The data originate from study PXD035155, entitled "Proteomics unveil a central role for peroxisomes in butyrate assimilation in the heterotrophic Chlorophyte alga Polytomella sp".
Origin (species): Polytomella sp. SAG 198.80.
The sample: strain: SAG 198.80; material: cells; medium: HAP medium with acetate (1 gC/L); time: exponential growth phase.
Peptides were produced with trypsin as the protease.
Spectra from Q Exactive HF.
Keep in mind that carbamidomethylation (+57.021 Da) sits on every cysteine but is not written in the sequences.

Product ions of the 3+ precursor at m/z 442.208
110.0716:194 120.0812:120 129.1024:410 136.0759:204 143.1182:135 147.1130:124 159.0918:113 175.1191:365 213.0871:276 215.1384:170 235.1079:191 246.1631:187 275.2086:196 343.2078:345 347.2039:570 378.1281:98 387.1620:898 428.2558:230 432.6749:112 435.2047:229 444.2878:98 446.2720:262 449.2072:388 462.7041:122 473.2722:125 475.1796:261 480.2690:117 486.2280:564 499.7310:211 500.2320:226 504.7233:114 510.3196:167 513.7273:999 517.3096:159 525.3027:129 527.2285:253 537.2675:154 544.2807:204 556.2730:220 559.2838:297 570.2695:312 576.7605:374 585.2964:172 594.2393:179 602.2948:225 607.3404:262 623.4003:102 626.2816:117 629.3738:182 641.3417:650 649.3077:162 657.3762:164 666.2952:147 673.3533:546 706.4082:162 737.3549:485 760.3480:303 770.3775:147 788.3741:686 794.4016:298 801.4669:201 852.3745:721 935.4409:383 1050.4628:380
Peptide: IPDFDAEM(ox)DKK - very likely, 90%
PTMs: oxidation on M8
Elemental formula: C57H89N13O21S
Bonds covered: 6 of 10
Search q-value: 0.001
Protein match: ACT domain-containing protein (PPAR00522_LOCUS12570, A0A7S0V0Y4)
Position in protein: 822-832
Precursor neutral mass: 1323.602 Da
Residues whose order the peaks leave open: I1-D3, A6-E7, M8-D9
Labelled peaks: {"y1": 147.1130, "y2": 275.2086, "y4": 537.2675, "y6": 737.3549, "y7": 852.3745, "y8++": 500.2320, "y1-H2O": 129.1024, "y4-CH4SO": 473.2722, "y6-CH4SO": 673.3533, "imm(F)": 120.0812}
Another precursor seems to contribute: SATKDEQHEILAVTAR, 4+, precursor 442.99. Ions: y1 175.1191, y3 347.2039, y4 446.2720, y5 517.3096, b7 760.3480